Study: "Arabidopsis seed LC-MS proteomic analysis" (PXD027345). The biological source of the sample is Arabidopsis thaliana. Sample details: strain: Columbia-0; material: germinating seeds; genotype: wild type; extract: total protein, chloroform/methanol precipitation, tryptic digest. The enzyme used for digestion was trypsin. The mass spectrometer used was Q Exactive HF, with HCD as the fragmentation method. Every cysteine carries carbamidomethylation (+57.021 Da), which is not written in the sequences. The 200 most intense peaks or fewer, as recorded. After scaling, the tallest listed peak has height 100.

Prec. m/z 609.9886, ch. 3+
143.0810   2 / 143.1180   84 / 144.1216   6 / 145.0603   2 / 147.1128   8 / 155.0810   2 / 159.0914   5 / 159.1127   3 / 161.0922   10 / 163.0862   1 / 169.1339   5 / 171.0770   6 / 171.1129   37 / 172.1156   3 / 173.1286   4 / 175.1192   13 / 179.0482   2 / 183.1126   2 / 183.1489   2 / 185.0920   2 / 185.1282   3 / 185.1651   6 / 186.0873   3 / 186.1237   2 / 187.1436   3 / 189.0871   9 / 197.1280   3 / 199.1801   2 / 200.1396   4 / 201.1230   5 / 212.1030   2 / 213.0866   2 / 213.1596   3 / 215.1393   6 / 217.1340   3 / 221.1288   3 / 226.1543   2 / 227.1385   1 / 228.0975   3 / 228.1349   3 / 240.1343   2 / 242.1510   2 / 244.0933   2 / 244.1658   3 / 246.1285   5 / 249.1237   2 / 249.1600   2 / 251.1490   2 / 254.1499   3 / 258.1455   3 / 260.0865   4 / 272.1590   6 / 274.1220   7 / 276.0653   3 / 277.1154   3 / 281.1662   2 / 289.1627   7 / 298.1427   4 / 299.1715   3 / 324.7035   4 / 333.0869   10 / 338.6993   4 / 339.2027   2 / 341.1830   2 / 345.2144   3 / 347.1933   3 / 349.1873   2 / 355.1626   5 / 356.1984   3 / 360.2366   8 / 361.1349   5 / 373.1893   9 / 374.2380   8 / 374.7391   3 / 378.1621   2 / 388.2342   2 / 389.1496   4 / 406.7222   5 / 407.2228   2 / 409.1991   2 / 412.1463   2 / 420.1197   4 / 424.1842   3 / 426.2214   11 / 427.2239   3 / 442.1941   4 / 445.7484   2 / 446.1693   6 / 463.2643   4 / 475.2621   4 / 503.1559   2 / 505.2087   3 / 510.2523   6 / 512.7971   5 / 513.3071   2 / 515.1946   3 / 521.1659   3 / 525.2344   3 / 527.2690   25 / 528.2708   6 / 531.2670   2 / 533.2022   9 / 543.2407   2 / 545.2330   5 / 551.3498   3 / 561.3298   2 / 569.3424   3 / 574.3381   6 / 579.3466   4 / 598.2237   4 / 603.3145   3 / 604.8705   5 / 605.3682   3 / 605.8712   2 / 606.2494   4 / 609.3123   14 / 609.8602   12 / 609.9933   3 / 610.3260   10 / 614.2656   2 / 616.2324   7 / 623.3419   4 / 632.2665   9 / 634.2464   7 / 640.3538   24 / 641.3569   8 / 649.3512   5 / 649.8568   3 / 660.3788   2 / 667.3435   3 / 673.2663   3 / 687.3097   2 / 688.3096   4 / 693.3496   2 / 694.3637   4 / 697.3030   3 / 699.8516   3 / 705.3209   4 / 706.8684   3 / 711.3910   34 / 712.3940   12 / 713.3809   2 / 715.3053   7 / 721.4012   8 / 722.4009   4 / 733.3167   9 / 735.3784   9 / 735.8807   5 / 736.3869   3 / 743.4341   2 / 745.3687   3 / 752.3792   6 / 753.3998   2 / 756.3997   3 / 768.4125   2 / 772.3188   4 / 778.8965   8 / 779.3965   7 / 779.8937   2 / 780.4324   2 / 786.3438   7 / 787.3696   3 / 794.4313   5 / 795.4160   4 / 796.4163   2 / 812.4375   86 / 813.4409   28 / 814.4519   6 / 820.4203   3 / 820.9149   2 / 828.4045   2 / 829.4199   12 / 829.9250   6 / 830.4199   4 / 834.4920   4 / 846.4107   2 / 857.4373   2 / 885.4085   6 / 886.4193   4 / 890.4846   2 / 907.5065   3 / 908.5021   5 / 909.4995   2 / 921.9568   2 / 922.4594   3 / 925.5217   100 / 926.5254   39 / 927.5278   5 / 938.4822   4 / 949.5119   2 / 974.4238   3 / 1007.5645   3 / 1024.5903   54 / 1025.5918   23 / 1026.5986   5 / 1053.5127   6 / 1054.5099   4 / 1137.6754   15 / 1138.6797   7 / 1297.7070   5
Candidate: AVTSGDCLVITALTHNR (99%)
Modifications: only the fixed ones
Elemental formula: C76H130N24O26S
Precursor error: +7.2 ppm
Bonds covered: 15 of 16
Precursor neutral mass: 1826.944 Da
Order not fixed by the main ion series: A1-V2
Annotated peaks: 175.1192 -> y1, 289.1627 -> y2, 426.2214 -> y3, 527.2690 -> y4, 640.3538 -> y5, 711.3910 -> y6, 356.1984 -> y6++, 812.4375 -> y7, 406.7222 -> y7++, 925.5217 -> y8, 463.2643 -> y8++, 1024.5903 -> y9, 512.7971 -> y9++, 1137.6754 -> y10, 569.3424 -> y10++, 1297.7070 -> y11, 649.3512 -> y11++, 706.8684 -> y12++, 735.3784 -> y13++, 778.8965 -> y14++, 829.4199 -> y15++, 171.1129 -> b2, 272.1590 -> b3, 409.1991 -> y3-NH3, 694.3637 -> y6-NH3, 347.1933 -> y6-H2O++, 794.4313 -> y7-H2O, 795.4160 -> y7-NH3, 907.5065 -> y8-H2O, 908.5021 -> y8-NH3, 1007.5645 -> y9-NH3, 820.4203 -> y15-H2O++, 254.1499 -> b3-H2O, 341.1830 -> b4-H2O, 673.2663 -> b7-H2O, 786.3438 -> b8-H2O, 885.4085 -> b9-H2O, 143.1180 -> a2, 244.1658 -> a3, 145.0603 -> SG internal, 161.0922 -> TS-CO internal, 171.0770 -> TS-H2O internal, 173.1286 -> VT-CO internal, 183.1126 -> VT-H2O internal, 185.1282 -> AL internal, 185.1651 -> LV-CO internal, 187.1436 -> IT-CO internal, 189.0871 -> TS internal, 197.1280 -> IT-H2O internal, 201.1230 -> VT internal, 213.1596 -> LV internal, 215.1393 -> IT internal, 246.1285 -> CL-CO internal, 260.0865 -> SGD internal, 274.1220 -> CL internal, 276.0653 -> DC internal, 333.0869 -> GDC internal, 361.1349 -> TSGD internal, 373.1893 -> CLV internal, 389.1496 -> DCL internal, 420.1197 -> SGDC internal, 446.1693 -> GDCL internal, 144.1216 -> a2 isotope, 172.1156 -> b2 isotope, 407.2228 -> y7++ isotope, 427.2239 -> y3 isotope, 528.2708 -> y4 isotope, 641.3569 -> y5 isotope, 649.8568 -> y11++ isotope, 712.3940 -> y6 isotope, 735.8807 -> y13++ isotope, 736.3869 -> y13++ 2nd isotope, 779.3965 -> y14++ isotope, 779.8937 -> y14++ 2nd isotope, 796.4163 -> y7-NH3 isotope, 813.4409 -> y7 isotope, 820.9149 -> y15-H2O++ isotope, 829.9250 -> y15++ isotope, 830.4199 -> y15++ 2nd isotope, 886.4193 -> b9-H2O isotope, 909.4995 -> y8-NH3 isotope, 926.5254 -> y8 isotope, 927.5278 -> y8 2nd isotope, 1025.5918 -> y9 isotope, 1026.5986 -> y9 2nd isotope, 1138.6797 -> y10 isotope